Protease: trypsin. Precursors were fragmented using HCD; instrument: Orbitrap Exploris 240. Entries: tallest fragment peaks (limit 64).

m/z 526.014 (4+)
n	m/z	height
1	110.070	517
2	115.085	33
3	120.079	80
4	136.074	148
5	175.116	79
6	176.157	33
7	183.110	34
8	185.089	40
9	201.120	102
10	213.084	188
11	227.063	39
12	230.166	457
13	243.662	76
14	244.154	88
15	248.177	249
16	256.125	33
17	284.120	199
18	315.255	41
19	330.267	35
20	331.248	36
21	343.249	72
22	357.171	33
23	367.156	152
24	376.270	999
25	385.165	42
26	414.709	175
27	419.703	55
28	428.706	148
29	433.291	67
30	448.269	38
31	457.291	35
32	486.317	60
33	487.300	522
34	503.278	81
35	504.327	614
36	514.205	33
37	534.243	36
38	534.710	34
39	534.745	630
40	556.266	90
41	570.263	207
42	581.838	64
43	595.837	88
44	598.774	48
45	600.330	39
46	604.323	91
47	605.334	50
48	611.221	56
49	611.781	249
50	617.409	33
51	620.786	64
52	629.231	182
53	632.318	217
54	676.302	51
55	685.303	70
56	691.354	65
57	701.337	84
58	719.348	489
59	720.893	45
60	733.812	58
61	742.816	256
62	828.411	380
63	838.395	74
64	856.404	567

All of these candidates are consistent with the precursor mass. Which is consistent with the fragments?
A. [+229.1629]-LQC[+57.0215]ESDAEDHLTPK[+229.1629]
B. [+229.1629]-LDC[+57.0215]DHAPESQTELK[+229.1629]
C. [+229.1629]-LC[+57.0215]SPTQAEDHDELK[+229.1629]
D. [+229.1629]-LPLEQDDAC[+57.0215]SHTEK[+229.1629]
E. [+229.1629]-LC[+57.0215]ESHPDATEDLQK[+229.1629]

Candidate E.

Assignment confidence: firm
Matched peaks:
immonium H: 110.07
internal-PD-CO: 185.09
internal-PD: 213.08
tag ion: 230.17
y(2)-NH3^2: 244.15
internal-PDA: 284.12
a(1): 315.26
b(1): 343.25
internal-DLQ: 357.17
y(1): 376.27
internal-PDAT: 385.17
b(5)-H2O^2: 419.70
b(5)^2: 428.71
y(2)-H2O: 486.32
y(2)-NH3: 487.30
b(2): 503.28
y(2): 504.33
internal-PDATE: 514.21
b(7)^2: 534.75
b(8)^2: 570.26
a(3): 604.32
b(9)-H2O^2: 611.78
y(3): 617.41
b(9)^2: 620.79
internal-PDATED: 629.23
b(3): 632.32
b(10)-H2O^2: 676.30
b(10)^2: 685.30
a(4): 691.35
b(4)-H2O: 701.34
b(4): 719.35
b(11)-H2O^2: 733.81
b(11)^2: 742.82
a(5): 828.41
b(5)-H2O: 838.40
b(5): 856.40